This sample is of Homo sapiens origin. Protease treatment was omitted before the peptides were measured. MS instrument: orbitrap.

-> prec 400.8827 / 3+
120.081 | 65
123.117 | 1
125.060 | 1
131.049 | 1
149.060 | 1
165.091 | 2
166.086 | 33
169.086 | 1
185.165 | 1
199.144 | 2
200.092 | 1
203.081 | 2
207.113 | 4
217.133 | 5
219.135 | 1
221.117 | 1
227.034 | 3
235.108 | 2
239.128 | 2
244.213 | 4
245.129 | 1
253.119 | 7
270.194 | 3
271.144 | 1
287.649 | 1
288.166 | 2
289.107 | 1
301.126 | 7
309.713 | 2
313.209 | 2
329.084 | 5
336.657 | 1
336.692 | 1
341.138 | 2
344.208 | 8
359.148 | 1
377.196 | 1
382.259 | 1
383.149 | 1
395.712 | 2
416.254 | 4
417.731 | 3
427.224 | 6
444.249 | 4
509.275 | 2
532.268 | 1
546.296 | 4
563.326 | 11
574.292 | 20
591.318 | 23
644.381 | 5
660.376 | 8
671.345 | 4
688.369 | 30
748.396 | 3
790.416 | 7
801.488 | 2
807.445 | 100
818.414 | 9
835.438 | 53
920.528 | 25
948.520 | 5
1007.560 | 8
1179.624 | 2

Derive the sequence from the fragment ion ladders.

A precursor at m/z 400.8827 with charge 3+ means a neutral mass of 1199.626 Da.

b fragments, read from the N-terminus, starting with one proton (1.007):
b2 313.209: +312.202 = a mass that would fit R + R
b3 444.249: +131.040 = M
b4 591.318: +147.069 = F
b5 688.369: +97.051 = P
b6 835.438: +147.069 = F
b7 948.520: +113.082 = L/I
Difference between MH+ less water and the last b ion: 234.10 = tentatively A + Y, or F + S, or H + P, order unknown

The steps fix [312.202]MFPFL[234.10], where a mass stands for residues that they leave open. L is written for L/I.

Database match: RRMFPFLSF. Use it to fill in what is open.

RR weighs 312.202, for the gap of 312.202.
SF weighs 234.100, for the gap of 234.10.
Total: 1199.627 Da calculated, 1199.626 Da from the precursor.

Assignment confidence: 0.99
Identified fragments:
* 807.445 = a6
* 120.081 = immonium F
* 835.438 = b6
* 166.086 = y1
* 688.369 = b5
* 920.528 = a7
* 591.318 = b4
* 574.292 = b4-17
* 563.326 = a4
* 818.414 = b6-17
* 660.376 = a5
* 253.119 = y2
* 427.224 = b3-17
* 948.520 = b7
* 217.133 = internal-FP-28
* 416.254 = a3
* 671.345 = b5-17
* 444.249 = b3
* 313.209 = b2
* 509.275 = b8-18^2+
* 235.108 = y2-18
* 532.268 = internal-RMFP
* 287.649 = b4-17^2+
* 245.129 = internal-FP